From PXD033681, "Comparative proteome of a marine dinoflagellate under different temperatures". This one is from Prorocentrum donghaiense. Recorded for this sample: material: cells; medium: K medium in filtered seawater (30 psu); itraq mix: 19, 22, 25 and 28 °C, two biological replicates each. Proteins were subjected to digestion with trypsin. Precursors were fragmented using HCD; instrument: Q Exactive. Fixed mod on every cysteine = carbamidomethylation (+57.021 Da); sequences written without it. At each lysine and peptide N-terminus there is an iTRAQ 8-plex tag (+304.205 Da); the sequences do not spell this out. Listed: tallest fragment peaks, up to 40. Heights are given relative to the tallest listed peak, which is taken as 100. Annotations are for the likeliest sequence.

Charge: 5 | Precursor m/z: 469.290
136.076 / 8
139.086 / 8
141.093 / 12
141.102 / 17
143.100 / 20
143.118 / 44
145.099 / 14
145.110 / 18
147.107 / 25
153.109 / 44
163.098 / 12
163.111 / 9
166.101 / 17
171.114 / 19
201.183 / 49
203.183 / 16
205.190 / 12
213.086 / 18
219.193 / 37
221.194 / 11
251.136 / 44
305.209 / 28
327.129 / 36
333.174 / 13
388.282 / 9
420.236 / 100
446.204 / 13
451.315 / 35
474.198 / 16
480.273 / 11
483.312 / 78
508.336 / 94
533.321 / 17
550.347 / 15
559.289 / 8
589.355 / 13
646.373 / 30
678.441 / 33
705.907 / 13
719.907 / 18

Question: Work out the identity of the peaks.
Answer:
| m/z | ion |
|---|---|
| 451.315 | y1 |
| 508.336 | y2 |
| 678.441 | y4 |
| 420.236 | b1 |
| 533.321 | b2 |
| 483.312 | b3(2+) |
| 589.355 | b5(2+) |
| 646.373 | b6(2+) |
| 719.907 | b7(2+) |
| 143.118 | int IG-CO |
| 171.114 | int IG |
| 213.086 | int PD |
| 327.129 | int PDN |
| 474.198 | int PDNF |
| 305.209 | tag ion |

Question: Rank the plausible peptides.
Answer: DIKPDNFLIGLGK (0.99)

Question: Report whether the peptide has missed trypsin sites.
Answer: No missed sites.